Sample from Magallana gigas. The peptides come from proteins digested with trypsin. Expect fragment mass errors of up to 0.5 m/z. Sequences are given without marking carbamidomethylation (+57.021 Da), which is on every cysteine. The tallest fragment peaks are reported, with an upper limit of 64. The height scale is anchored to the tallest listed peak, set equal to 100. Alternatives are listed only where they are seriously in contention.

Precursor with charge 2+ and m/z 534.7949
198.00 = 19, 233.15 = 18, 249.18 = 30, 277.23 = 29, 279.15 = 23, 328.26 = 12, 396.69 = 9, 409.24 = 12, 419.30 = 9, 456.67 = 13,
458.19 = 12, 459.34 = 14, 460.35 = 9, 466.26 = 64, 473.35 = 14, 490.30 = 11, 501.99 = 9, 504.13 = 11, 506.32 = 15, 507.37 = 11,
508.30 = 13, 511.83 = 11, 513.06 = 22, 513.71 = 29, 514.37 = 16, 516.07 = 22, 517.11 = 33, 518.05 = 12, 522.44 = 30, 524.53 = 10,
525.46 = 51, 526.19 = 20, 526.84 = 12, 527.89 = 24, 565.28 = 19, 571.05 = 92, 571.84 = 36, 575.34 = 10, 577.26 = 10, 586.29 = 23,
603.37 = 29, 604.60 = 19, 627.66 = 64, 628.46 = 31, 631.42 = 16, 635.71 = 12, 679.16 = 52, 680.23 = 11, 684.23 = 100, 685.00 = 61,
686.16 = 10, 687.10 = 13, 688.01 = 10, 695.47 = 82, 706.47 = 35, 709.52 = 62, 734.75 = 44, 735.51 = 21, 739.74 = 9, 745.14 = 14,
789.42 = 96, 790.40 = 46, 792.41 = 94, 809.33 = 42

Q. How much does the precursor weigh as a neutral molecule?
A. First m/z − 1.00728, then × 2: 1067.575 Da.

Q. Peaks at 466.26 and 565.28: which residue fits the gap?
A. The gap is 99.02, which matches valine (V), residue mass 99.07.

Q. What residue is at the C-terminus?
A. R, that is, arginine.

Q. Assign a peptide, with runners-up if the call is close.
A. YLLNVGSFR 99%

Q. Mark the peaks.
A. 249.18 (a2); 277.23 (b2); 396.69 (y7(2+)); 409.24 (y3); 466.26 (y4); 525.46 (precursor-18(2+)); 565.28 (y5); 586.29 (b5-17); 603.37 (b5); 792.41 (y7)

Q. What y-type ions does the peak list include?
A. y3, y4, y5 and y7.